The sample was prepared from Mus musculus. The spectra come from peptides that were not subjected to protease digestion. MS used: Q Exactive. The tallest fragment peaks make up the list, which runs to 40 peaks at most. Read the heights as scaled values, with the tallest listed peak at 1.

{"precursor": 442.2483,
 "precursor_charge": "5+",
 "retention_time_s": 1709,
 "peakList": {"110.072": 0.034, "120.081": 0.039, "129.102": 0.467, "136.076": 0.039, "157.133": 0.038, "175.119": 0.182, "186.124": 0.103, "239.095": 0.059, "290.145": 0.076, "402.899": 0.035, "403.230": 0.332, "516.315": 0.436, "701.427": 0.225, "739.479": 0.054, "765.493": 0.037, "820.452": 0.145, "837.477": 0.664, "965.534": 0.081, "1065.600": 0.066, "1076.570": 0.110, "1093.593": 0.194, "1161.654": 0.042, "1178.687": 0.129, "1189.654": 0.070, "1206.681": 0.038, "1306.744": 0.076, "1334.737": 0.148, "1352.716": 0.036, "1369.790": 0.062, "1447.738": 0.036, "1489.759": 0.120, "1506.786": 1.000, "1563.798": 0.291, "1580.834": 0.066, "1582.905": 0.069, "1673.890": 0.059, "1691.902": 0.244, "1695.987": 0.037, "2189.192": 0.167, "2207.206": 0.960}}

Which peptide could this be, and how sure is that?
1. RVGRRPDQQLQGDGKLIDR | high

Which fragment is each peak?
120.08  b2-NH3++
175.12  y1
186.12  int. GK
290.15  y2
402.90  b10+++
403.23  y3
516.32  y4
701.43  y6
820.45  b7-NH3
837.48  b7
965.53  b8
1065.60  a9
1076.57  b9-NH3
1093.59  b9
1178.69  a10
1189.65  b10-NH3
1206.68  b10
1306.74  a11
1334.74  b11
1352.72  y12-H2O
1489.76  b13-NH3
1506.79  b13
1563.80  b14
1673.89  b15-H2O
1691.90  b15
2207.21  prec

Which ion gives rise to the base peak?
m/z 1506.786: b13, the first 13 residues (RVGRRPDQQLQGD), charge 1+.

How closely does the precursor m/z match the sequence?
Theoretical m/z 442.2481; mass error +0.4 ppm.

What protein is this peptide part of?
SERPINE1 mRNA-binding protein 1 (Serbp1, Q9CY58), residues 108 to 126.

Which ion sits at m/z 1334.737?
Assignment for m/z 1334.737: b11, i.e. the first 11 residues (RVGRRPDQQLQ), charge 1+.